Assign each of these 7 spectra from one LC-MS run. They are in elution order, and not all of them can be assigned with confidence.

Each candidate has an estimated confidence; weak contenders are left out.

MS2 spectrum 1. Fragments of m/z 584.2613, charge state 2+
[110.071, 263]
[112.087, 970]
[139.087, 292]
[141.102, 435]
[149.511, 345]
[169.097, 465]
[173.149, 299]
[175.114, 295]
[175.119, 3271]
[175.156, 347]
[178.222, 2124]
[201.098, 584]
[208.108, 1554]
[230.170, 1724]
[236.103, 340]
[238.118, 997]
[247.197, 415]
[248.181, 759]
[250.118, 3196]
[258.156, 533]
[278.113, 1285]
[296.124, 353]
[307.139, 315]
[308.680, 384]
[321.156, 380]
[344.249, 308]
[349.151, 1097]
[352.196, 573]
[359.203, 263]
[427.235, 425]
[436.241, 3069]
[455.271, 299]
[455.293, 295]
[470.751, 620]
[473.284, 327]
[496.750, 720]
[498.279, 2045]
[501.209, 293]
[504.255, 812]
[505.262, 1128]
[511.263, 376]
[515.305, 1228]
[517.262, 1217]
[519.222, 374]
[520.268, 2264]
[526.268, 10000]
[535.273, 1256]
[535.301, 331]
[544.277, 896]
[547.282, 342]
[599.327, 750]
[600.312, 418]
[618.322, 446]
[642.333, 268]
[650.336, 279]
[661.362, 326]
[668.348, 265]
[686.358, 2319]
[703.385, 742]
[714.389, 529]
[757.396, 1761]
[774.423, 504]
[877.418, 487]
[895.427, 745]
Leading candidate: [Acetyl]-SS[Phospho]PASTPSRR
Match confidence: 95%
Theoretical neutral mass: 1166.5081 Da
Error: -0.1 ppm
Backbone bonds with an ion: 6 of 9
Precursor neutral mass: 1166.508 Da
Matched peaks:
y1 175.119
y4 515.305
y5(2+) 308.680
y6 703.385
y6(2+) 352.196
y7 774.423
y8(2+) 436.241
y4-NH3 498.279
y5-NH3 599.327
y6-NH3 686.358
y7-NH3 757.396
y8-H2O(2+) 427.235
y9-H3PO4(2+) 470.751
b3-H3PO4 296.124
b9-H3PO4 895.427
precursor-H3PO4(2+) 535.273
R-NH3 immonium 112.087

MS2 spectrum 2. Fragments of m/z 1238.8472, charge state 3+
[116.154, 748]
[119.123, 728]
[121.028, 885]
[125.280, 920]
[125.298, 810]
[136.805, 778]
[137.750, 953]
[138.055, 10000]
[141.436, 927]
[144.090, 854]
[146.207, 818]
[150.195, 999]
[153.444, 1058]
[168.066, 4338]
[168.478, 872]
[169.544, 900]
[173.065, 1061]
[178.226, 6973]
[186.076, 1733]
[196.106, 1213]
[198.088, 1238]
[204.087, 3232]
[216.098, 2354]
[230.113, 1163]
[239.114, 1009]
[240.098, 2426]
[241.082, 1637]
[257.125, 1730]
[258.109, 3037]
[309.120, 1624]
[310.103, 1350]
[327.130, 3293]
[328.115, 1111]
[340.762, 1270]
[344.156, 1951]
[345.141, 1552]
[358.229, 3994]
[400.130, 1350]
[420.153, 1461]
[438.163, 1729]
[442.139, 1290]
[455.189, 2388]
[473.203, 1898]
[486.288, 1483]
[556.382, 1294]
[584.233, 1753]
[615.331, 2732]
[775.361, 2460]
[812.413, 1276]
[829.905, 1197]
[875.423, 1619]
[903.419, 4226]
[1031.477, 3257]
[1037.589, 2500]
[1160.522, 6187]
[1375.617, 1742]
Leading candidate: [TMT6plex]-QQEC[Carbamidomethyl]QQESQQEC[Carbamidomethyl]QQESQQESQQESQQGSS
Match confidence: 90%
Theoretical neutral mass: 3713.5241 Da
Error: -1.2 ppm
Backbone bonds with an ion: 8 of 28
Taxon: Mus musculus
Precursor neutral mass: 3713.520 Da
Matched peaks:
b1 358.229
b2 486.288
b3 615.331
b4 775.361
b5 903.419
b6 1031.477
b7 1160.522
b9 1375.617
a5 875.423
QES-H2O internal 327.130
SQQ internal 344.156
QES internal 345.141
QQES internal 473.203

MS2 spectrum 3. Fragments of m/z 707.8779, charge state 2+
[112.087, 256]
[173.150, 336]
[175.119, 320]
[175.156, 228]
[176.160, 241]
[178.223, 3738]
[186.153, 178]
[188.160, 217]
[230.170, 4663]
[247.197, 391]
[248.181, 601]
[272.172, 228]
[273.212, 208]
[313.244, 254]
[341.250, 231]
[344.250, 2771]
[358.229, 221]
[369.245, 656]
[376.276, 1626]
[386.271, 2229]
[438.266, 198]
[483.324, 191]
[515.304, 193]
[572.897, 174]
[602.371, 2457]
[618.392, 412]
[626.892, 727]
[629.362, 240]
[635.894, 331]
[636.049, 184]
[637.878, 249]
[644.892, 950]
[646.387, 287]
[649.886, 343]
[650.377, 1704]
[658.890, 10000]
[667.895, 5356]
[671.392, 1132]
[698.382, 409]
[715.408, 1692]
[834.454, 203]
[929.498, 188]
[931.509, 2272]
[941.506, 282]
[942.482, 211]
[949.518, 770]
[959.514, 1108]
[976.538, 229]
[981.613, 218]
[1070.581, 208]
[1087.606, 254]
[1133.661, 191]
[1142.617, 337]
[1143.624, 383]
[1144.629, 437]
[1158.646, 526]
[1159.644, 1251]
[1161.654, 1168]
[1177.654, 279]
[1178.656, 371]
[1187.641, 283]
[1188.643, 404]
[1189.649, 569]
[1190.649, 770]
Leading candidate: [TMT6plex]-RPYS[Phospho]PEK[TMT6plex]
Match confidence: 98%
Theoretical neutral mass: 1413.7423 Da
Error: -0.8 ppm
Backbone bonds with an ion: 5 of 6
Taxon: Mus musculus
Precursor neutral mass: 1413.741 Da
Matched peaks:
y1 376.276
y3 602.371
b1 386.271
b2 483.324
b3 646.387
y4-H3PO4 671.392
y5-H3PO4 834.454
y6-H3PO4 931.509
b3-NH3 629.362
b4-H3PO4 715.408
b6-H3PO4 941.506
a3 618.392
precursor-H3PO4(2+) 658.890
R-NH3 immonium 112.087
intact tag 230.170

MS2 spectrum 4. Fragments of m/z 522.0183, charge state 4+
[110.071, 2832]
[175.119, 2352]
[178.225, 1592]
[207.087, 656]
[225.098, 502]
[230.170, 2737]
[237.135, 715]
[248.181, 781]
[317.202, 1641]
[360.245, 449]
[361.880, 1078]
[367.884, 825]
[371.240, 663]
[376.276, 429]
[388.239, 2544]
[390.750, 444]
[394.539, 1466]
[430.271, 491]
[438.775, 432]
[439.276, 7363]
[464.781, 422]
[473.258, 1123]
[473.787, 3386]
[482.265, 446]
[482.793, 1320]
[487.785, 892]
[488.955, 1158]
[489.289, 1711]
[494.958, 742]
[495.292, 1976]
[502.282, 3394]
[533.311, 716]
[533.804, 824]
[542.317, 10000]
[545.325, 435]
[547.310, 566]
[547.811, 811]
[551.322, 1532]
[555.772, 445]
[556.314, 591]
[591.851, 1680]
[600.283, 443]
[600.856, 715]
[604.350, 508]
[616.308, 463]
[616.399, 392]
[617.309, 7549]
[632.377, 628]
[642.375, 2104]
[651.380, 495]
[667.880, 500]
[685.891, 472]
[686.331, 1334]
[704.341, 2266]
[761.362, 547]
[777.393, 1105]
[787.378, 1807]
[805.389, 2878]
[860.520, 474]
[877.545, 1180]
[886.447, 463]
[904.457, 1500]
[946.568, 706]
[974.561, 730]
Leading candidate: [TMT6plex]-SANDSTVHS[Phospho]PFTK[TMT6plex]R
Match confidence: 99%
Theoretical neutral mass: 2084.0458 Da
Error: -0.8 ppm
Backbone bonds with an ion: 10 of 13
Precursor neutral mass: 2084.044 Da
Matched peaks:
y1 175.119
y4(2+) 390.750
y5 877.545
y5(2+) 439.276
y7(3+) 394.539
b1 317.202
b2 388.239
b3 502.282
b4 617.309
b5 704.341
b6 805.389
b7 904.457
y3-NH3 616.399
y5-NH3 860.520
y5-H2O(2+) 430.271
y6-H3PO4 946.568
y6-H3PO4(2+) 473.787
y7-H3PO4(2+) 542.317
y8-H3PO4(2+) 591.851
y9-H3PO4(2+) 642.375
y10-H3PO4(2+) 685.891
b4-NH3 600.283
b5-H2O 686.331
b6-H2O 787.378
b7-H2O 886.447
b9-H3PO4(2+) 555.772
a2 360.245
a6 777.393
VH internal 237.135
H immonium 110.071
intact tag 230.170

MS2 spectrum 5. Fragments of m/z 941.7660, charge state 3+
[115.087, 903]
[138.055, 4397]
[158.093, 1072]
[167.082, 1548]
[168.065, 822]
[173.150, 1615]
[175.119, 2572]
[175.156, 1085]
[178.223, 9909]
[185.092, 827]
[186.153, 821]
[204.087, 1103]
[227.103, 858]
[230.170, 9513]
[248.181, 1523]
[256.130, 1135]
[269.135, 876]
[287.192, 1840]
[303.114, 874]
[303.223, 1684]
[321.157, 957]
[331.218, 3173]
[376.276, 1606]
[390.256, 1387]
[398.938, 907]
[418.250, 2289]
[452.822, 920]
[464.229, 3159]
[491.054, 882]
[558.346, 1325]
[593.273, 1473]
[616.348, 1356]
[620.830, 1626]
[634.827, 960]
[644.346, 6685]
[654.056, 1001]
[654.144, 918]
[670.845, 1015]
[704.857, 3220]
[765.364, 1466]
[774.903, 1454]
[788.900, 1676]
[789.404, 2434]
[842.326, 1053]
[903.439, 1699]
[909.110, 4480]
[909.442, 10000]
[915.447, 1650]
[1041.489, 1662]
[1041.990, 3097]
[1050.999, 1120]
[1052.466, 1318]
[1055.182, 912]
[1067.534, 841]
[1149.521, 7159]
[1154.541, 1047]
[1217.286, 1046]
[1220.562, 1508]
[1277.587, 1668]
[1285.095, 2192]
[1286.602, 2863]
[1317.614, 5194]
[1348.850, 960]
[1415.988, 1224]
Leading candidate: [TMT6plex]-TSPEPQRENAS[Phospho]PAPGTTAEEAMSR
Match confidence: 90%
Theoretical neutral mass: 2822.2745 Da
Error: +0.6 ppm
Backbone bonds with an ion: 11 of 23
Taxon: Mus musculus
Precursor neutral mass: 2822.276 Da
Matched peaks:
y1 175.119
y4 464.229
y5 593.273
y10 1052.466
y11 1149.521
y12 1220.562
y13 1317.614
b1 331.218
b2 418.250
b4 644.346
b9(2+) 634.827
y1-NH3 158.093
y20-H3PO4(2+) 1041.489
y22-H3PO4(2+) 1154.541
b11-H3PO4(2+) 704.857
b13-H3PO4(2+) 788.900
a1 303.223
a2 390.256
a4 616.348
precursor-H3PO4(3+) 909.110
PGT internal 256.130
intact tag 230.170
b13-H3PO4(2+) isotope 789.404
precursor-H3PO4(3+) isotope 909.442
y20-H3PO4(2+) isotope 1041.990

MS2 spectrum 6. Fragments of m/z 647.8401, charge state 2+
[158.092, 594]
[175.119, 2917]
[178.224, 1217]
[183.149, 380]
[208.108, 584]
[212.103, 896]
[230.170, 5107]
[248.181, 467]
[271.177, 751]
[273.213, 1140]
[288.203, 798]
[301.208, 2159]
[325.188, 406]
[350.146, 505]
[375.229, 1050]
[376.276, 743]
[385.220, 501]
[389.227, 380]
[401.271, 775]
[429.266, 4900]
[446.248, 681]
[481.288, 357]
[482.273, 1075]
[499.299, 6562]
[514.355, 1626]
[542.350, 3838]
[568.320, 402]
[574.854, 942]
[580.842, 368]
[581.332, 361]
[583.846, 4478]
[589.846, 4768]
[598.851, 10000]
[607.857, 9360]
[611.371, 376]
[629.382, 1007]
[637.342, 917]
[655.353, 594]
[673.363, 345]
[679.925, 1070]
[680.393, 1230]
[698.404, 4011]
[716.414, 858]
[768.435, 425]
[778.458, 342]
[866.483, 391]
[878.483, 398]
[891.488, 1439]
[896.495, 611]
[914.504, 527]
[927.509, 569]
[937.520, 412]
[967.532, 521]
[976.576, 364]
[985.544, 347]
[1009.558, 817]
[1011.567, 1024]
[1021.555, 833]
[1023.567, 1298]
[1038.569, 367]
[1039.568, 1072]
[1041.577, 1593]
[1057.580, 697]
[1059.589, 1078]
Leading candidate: [TMT6plex]-AQISS[Phospho]PNLR
Match confidence: 99%
Theoretical neutral mass: 1293.6645 Da
Error: +0.9 ppm
Backbone bonds with an ion: 7 of 8
Taxon: Mus musculus
Precursor neutral mass: 1293.666 Da
Matched peaks:
y1 175.119
y2 288.203
y4 499.299
b1 301.208
b2 429.266
b3 542.350
b4 629.382
y1-NH3 158.092
y2-NH3 271.177
y3-NH3 385.220
y4-H2O 481.288
y4-NH3 482.273
y5-H3PO4 568.320
y6-H3PO4 655.353
y7-H3PO4 768.435
y8-H3PO4 896.495
b4-H2O 611.371
b5-H3PO4 698.404
a1 273.213
a2 401.271
a3 514.355
precursor-H3PO4(2+) 598.851
PN internal 212.103
PNL internal 325.188
intact tag 230.170

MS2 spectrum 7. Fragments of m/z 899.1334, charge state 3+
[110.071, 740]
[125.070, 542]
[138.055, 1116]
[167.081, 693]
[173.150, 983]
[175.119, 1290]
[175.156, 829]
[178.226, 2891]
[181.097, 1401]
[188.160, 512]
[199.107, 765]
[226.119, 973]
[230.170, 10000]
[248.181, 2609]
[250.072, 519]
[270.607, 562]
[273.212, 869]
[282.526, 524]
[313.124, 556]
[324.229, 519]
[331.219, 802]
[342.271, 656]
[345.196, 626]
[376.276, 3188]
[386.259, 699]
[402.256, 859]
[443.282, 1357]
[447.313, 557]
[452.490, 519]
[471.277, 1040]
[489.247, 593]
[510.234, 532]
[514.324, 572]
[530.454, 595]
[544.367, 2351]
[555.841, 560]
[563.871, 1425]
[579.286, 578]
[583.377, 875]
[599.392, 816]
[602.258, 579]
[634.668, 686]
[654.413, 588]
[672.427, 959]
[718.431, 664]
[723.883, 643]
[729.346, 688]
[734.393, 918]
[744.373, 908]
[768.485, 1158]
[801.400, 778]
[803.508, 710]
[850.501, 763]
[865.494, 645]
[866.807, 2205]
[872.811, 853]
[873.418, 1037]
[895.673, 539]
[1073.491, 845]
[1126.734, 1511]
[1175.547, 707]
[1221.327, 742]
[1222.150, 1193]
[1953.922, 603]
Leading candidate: [TMT6plex]-TAS[Phospho]EGSEAETPEAPK[TMT6plex]QPAK[TMT6plex]
Match confidence: 80%
Other candidates: [TMT6plex]-TASEGS[Phospho]EAETPEAPK[TMT6plex]QPAK[TMT6plex], 20%
Taxon: Mus musculus
Precursor neutral mass: 2694.378 Da
Matched peaks, assuming the first:
y1 376.276
y2 447.313
y3 544.367
y4 672.427
y6 1126.734
y6(2+) 563.871
y7(2+) 599.392
b1 331.219
b2 402.256
y4-H2O 654.413
b3-H3PO4 471.277
b6-H3PO4 744.373
b7-H3PO4 873.418
b9-H3PO4 1073.491
PK[TMT6plex]Q internal 583.377
intact tag 230.170

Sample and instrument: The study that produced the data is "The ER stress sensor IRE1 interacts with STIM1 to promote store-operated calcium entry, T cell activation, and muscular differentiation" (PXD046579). The sample under study is from Mus musculus. Phosphoproteomic comparison of IRE1 knockout mouse embryonic fibroblasts with knockout cells re-expressing HA-tagged IRE1, grown in 25 mM glucose medium. Biological replicates of both genotypes were TMT-labelled, pooled and analysed in a single multiplexed run after phosphopeptide enrichment. Lysis, trypsin digestion, TMT labelling, pooling, Fe-NTA phosphopeptide enrichment; nanoLC C18 180 min gradient on Orbitrap Fusion Lumos, DDA with HCD MS2 in Orbitrap. The protease used was trypsin. Instrument and fragmentation method: Orbitrap Fusion Lumos, HCD.